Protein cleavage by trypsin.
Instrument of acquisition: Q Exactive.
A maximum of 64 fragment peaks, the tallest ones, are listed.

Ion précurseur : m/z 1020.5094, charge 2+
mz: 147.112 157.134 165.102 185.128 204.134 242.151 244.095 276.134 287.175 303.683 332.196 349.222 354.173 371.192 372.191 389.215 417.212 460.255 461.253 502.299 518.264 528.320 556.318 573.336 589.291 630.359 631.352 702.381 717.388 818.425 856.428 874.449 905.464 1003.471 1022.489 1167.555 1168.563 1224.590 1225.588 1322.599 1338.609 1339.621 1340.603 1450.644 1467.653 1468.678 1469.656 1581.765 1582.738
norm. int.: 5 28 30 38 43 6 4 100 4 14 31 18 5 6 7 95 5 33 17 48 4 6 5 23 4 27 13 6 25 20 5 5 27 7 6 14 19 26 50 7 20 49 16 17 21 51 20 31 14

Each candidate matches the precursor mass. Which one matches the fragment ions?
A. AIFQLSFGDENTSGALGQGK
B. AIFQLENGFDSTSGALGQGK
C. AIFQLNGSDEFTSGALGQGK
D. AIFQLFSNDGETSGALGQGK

AIFQLENGFDSTSGALGQGK, choice B. b and y ion matches: 12 for A, 17 for B, 12 for C and 12 for D.

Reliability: 0.99
Marked peaks: 147.112 y1 | 204.134 y2 | 389.215 y4 | 502.299 y5 | 630.359 y7 | 717.388 y8 | 818.425 y9 | 905.464 y10 | 1167.555 y12 | 1224.590 y13 | 1338.609 y14 | 185.128 b2 | 332.196 b3 | 460.255 b4 | 573.336 b5 | 702.381 b6 | 1467.653 b14 | 372.191 y4-NH3 | 556.318 b5-NH3 | 856.428 b8-NH3 | 1003.471 b9-NH3 | 1450.644 b14-NH3 | 157.134 a2 | 242.151 int QL | 244.095 int EN | 276.134 int FQ | 371.192 int QLE | 518.264 int FQLE | 1168.563 y12 iso1